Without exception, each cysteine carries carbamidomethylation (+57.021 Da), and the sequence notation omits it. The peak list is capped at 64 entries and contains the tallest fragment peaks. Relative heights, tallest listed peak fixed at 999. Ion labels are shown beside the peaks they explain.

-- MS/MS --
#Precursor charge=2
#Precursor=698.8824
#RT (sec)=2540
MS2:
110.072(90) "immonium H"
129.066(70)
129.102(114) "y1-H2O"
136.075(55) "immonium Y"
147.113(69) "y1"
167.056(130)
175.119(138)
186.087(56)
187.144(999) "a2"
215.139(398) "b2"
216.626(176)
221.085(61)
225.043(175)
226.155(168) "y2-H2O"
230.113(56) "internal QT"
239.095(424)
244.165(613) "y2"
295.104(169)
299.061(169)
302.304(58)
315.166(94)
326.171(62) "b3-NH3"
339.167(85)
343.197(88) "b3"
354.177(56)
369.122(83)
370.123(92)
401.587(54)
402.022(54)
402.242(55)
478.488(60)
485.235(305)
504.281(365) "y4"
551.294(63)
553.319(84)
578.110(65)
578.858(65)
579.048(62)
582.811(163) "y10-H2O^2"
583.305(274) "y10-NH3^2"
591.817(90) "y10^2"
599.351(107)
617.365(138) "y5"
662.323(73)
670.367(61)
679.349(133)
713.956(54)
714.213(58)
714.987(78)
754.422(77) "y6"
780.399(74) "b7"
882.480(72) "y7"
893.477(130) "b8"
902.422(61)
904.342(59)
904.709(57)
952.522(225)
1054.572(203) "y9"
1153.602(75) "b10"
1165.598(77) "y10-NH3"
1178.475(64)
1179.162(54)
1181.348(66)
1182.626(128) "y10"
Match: TIQTAQHLPYPK 0.99
Modifications: none; Theoretical neutral mass: 1395.7510 Da; Error: -0.6 ppm; Backbone bonds with an ion: 8 of 11; Protein match: fructose-2,6-bisphosphate 2-phosphatase (A0A0F7SV45); Residues the ladder does not order: T1-I2, T4-A5, P9-Y10

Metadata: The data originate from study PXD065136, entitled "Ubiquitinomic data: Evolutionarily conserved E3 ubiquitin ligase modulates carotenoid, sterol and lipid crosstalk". Sample source (organism): Phaffia rhodozyma. Sample conditions: strain: CBS 6938; genotype: wild type; material: cells; time: 12 h culture; extract: K-ε-GG ubiquitin remnant peptide enrichment. Enzyme: trypsin. Instrument: Q Exactive HF-X (fragmentation by HCD).